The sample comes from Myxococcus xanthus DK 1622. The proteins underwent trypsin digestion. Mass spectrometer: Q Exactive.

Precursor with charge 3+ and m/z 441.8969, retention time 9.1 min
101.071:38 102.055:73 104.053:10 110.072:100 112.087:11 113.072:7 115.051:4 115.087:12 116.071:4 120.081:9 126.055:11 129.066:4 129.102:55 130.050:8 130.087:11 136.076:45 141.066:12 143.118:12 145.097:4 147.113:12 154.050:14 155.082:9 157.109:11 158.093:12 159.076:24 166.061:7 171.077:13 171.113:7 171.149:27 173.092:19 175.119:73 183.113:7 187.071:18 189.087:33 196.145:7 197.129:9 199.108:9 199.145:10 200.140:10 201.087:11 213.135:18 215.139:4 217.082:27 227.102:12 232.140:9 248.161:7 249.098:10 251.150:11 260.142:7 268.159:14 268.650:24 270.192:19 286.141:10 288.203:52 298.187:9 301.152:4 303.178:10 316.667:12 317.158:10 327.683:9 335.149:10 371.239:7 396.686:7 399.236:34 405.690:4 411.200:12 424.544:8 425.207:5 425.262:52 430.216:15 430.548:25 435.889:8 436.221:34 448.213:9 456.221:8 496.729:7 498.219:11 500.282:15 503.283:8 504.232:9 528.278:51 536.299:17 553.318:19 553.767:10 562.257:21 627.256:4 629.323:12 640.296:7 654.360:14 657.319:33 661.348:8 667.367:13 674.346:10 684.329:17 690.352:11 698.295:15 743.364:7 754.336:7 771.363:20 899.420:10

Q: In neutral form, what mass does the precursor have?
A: 1322.669 Da, i.e. (m/z − 1.00728) × 3.

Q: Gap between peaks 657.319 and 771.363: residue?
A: The separation is 114.044, consistent with asparagine (N) at residue mass 114.043.

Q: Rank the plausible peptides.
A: RLEEENQHLR
Conf.: 99%

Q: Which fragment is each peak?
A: y1 (175.119); y2 (288.203); y3 (425.262); y3^2 (213.135); y4 (553.318); y5 (667.367); b2 (270.192); b3 (399.236); b4 (528.278); b5 (657.319); b6 (771.363); b7 (899.420); y1-H2O (157.109); y1-NH3 (158.093); y4-NH3 (536.299); y4-NH3^2 (268.650); b5-NH3 (640.296); b6-NH3 (754.336); a3 (371.239); a4 (500.282); a5 (629.323); a6 (743.364); p-H2O^3 (435.889); p-NH3^3 (436.221); imm Q (101.071); imm E (102.055); imm H (110.072); imm R-NH3 (112.087)

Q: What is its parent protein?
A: Sigma-54 dependent DNA-binding response regulator (MXAN_7143, Q1CWG7), residues 154 to 163.

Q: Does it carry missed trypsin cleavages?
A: Missed cleavage count: 1; located after R1.

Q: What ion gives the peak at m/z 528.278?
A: The ion b4 accounts for m/z 528.278: the first 4 residues (RLEE), charge 1+.